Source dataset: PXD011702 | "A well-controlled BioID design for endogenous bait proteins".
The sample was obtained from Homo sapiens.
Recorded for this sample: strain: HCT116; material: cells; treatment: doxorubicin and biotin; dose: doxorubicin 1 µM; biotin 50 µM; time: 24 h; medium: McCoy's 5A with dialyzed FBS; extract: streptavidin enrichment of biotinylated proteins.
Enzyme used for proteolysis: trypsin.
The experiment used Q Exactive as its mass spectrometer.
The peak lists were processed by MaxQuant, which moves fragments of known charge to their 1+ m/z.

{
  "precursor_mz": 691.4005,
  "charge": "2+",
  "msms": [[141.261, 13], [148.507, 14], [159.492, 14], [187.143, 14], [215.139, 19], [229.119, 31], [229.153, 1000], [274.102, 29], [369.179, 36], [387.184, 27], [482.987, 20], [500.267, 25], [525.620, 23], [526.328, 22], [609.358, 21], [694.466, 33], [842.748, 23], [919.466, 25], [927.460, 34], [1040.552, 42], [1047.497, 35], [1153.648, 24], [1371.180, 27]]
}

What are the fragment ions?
{"229.153": "y2", "1040.552": "b10", "369.179": "b4-H2O", "927.460": "b9", "274.102": "b3", "387.184": "b4", "500.267": "b5", "1153.648": "b11", "215.139": "int(TL)", "187.143": "int(TL-CO)"}

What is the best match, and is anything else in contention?
GDTLLQALDLLPL (confidence 99%)

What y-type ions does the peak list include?
y2.

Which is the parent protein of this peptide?
Stalled ribosome sensor GCN1 (GCN1, Q92616), residues 456 to 468.

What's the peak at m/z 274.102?
The peak at m/z 274.102 belongs to b3, i.e. the first 3 residues (GDT), charge 1+.

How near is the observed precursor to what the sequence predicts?
The calculated m/z equals 691.4005; accordingly, the error equals 0.0 ppm.